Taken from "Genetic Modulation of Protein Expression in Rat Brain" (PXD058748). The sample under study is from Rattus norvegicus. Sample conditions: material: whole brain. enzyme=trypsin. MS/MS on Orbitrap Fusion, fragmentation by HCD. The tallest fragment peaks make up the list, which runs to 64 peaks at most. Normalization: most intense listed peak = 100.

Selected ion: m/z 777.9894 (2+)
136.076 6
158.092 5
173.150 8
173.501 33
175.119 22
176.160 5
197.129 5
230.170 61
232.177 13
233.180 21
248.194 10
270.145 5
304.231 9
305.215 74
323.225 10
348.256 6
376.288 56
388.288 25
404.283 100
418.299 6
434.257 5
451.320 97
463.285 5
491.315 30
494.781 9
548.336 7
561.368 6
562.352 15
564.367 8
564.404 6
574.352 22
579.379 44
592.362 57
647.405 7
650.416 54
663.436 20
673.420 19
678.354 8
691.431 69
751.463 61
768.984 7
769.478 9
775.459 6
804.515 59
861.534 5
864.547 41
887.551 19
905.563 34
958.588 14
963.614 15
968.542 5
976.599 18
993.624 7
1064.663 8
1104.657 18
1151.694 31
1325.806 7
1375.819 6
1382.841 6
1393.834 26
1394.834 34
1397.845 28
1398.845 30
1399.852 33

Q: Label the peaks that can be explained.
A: tag ion = 305.215; a1 = 376.288; b1 = 404.283; y1 = 451.320; b2 = 491.315; y2-H2O = 561.368; y2-NH3 = 562.352; a3 = 564.367; b3-H2O = 574.352; y2 = 579.379; b3 = 592.362; y3 = 650.416; a4 = 663.436; b4-H2O = 673.420; b4 = 691.431; y4 = 751.463; parent-H2O^2 = 768.984; parent-NH3^2 = 769.478; b5 = 804.515; y5 = 864.547; b6-H2O = 887.551; b6 = 905.563; b7-H2O = 958.588; y6 = 963.614; b7 = 976.599; y7 = 1064.663; b8 = 1104.657; y8 = 1151.694

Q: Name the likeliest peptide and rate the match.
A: [TMTpro]-VSTVLTAQK[TMTpro]
Probability correct: 99%
Also possible: none